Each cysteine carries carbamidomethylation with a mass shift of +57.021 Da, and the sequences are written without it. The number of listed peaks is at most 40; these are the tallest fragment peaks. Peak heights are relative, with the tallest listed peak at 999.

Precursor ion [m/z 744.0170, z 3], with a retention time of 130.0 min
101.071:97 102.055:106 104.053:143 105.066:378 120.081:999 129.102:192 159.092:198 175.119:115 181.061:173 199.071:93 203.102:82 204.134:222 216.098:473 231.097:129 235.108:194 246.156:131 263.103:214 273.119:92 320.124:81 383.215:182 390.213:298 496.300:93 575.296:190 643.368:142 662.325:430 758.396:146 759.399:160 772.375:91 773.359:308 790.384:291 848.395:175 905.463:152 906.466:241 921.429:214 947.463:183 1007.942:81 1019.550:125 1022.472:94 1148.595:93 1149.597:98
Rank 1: FDGWDKVVFNTMQSGQWGK 0.99
Mods: none
Mass error: -1.0 ppm
Protein's organism: Mus musculus
Observed mass: 2229.029 Da
Residues the ladder does not order: F1-D2, W4-V7, F9-N10, G15-Q16, G18-K19
Fragment assignments:
120.081 → immonium F
216.098 → internal NT
662.325 → y6
773.359 → y7-NH3
390.213 → y3
790.384 → y7
204.134 → y2
921.429 → y8
263.103 → b2
159.092 → immonium W
235.108 → a2
129.102 → y1-H2O
575.296 → y5
947.463 → b8
848.395 → b7
104.053 → immonium M
101.071 → immonium Q
1022.472 → y9
273.119 → internal QSG
772.375 → y7-H2O
320.124 → b3

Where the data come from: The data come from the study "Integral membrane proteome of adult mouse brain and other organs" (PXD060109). Source organism: Mus musculus. Experimental condition: genotype: wild type; material: intestine; extract: integral membrane fraction (carbonate-extracted); time: adult. The enzyme used for digestion was trypsin.